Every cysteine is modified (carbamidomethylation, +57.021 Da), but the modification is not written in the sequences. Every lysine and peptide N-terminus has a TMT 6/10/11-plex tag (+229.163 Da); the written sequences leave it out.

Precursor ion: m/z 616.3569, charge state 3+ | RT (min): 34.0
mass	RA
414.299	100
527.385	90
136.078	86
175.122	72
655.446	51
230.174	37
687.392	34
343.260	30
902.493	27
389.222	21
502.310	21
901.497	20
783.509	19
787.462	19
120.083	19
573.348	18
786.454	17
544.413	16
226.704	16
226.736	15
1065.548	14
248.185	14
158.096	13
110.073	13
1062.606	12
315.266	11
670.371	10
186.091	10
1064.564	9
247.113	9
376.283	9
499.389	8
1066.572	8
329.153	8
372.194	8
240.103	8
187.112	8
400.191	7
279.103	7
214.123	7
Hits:
#1 IALQQYDVNAIVDR, secure
Mods: only the fixed ones
Calculated mass: 1846.0152 Da
Backbone bonds with an ion: 12 of 13
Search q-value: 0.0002
Neutral mass: 1846.049 Da
Stretches of unproven order: V12-D13
Fragment matches: 175.122 = y1, 389.222 = y3, 502.310 = y4, 573.348 = y5, 687.392 = y6, 786.454 = y7, 901.497 = y8, 1064.564 = y9, 343.260 = b1, 414.299 = b2, 527.385 = b3, 655.446 = b4, 783.509 = b5, 158.096 = y1-NH3, 372.194 = y3-NH3, 670.371 = y6-NH3, 315.266 = a1, 499.389 = a3, 186.091 = internal-NA, 214.123 = internal-VN, 279.103 = internal-YD, 329.153 = internal-DVN, 400.191 = internal-DVNA, 136.078 = imm. Y, 230.174 = intact tag

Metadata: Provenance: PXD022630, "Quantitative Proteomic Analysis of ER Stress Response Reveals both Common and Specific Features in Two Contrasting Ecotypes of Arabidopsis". This sample is of Arabidopsis thaliana origin. Cleaved with trypsin. Instrument: Q Exactive, HCD.